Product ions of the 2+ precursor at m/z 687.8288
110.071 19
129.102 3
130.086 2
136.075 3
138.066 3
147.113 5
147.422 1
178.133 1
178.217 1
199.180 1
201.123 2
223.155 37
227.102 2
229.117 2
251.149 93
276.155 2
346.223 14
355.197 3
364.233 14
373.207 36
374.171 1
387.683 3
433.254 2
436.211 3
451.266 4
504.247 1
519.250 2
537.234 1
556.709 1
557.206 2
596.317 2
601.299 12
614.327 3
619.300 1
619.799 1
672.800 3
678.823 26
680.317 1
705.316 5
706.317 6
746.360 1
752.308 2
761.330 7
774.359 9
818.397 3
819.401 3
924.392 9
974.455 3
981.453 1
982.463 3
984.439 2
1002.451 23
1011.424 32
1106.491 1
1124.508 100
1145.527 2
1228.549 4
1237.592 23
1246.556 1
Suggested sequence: HLLSYC[Carbamidomethyl]PMPEK [secure]
Mods: carbamidomethylation on C6
Monoisotopic mass: 1373.6472 Da
Measured neutral mass: 1373.643 Da
Residues whose order the peaks leave open: none
What each peak is: 147.113 y1 | 276.155 y2 | 373.207 y3 | 504.247 y4 | 601.299 y5 | 761.330 y6 | 924.392 y7 | 1011.424 y8 | 1124.508 y9 | 1237.592 y10 | 619.300 y10^2 | 251.149 b2 | 364.233 b3 | 451.266 b4 | 614.327 b5 | 774.359 b6 | 387.683 b6^2 | 436.211 b7^2 | 1002.451 b8 | 1228.549 b10 | 129.102 y1-H2O | 130.086 y1-NH3 | 355.197 y3-H2O | 1106.491 y9-H2O | 346.223 b3-H2O | 433.254 b4-H2O | 596.317 b5-H2O | 984.439 b8-H2O | 223.155 a2 | 746.360 a6 | 974.455 a8 | 678.823 precursor-H2O^2 | 201.123 LS internal | 227.102 PE internal | 110.071 immonium H | 136.075 immonium Y | 619.799 y10^2 M+1

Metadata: Recorded for this sample: run type: standard. Fragmentation technique: HCD. Source: synthetic peptides.